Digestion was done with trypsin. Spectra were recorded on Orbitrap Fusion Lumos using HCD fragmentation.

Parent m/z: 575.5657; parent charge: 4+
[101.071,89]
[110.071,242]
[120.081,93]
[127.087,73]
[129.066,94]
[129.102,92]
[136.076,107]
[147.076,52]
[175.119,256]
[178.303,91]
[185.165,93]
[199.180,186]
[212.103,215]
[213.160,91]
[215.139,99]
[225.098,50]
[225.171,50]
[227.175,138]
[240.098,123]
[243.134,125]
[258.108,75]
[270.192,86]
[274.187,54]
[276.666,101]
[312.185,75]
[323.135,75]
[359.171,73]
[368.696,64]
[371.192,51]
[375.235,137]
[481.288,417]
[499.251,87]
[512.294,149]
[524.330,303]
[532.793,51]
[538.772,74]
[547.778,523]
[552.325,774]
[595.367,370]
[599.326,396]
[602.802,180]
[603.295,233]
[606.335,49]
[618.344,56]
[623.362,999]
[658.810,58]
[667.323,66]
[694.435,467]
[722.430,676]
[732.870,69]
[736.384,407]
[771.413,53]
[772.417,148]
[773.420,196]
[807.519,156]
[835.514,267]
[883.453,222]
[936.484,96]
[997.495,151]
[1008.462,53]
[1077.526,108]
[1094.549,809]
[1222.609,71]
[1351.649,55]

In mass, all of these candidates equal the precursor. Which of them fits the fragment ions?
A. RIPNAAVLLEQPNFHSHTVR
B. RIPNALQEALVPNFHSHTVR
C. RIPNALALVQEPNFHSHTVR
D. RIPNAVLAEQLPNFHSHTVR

A - RIPNAAVLLEQPNFHSHTVR.

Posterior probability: 99%
Peak identities:
* 175.119 = y1
* 274.187 = y2
* 375.235 = y3
* 512.294 = y4
* 599.326 = y5
* 736.384 = y6
* 368.696 = y6^2+
* 883.453 = y7
* 997.495 = y8
* 499.251 = y8^2+
* 1094.549 = y9
* 547.778 = y9^2+
* 1222.609 = y10
* 1351.649 = y11
* 732.870 = y12^2+
* 270.192 = b2
* 481.288 = b4
* 552.325 = b5
* 276.666 = b5^2+
* 623.362 = b6
* 312.185 = b6^2+
* 722.430 = b7
* 835.514 = b8
* 1077.526 = y9-17
* 538.772 = y9-18^2+
* 602.802 = y10-18^2+
* 603.295 = y10-17^2+
* 667.323 = y11-18^2+
* 127.087 = b2-17^2+
* 606.335 = b6-17
* 524.330 = a5
* 595.367 = a6
* 694.435 = a7
* 807.519 = a8
* 185.165 = internal VL-28
* 199.180 = internal LL-28
* 212.103 = internal PN
* 213.160 = internal VL
* 215.139 = internal LE-28
* 225.098 = internal HS
* 227.175 = internal LL
* 240.098 = internal EQ-18
* 243.134 = internal LE
* 258.108 = internal EQ
* 359.171 = internal PNF
* 371.192 = internal LEQ
* 101.071 = immonium Q
* 110.071 = immonium H
* 120.081 = immonium F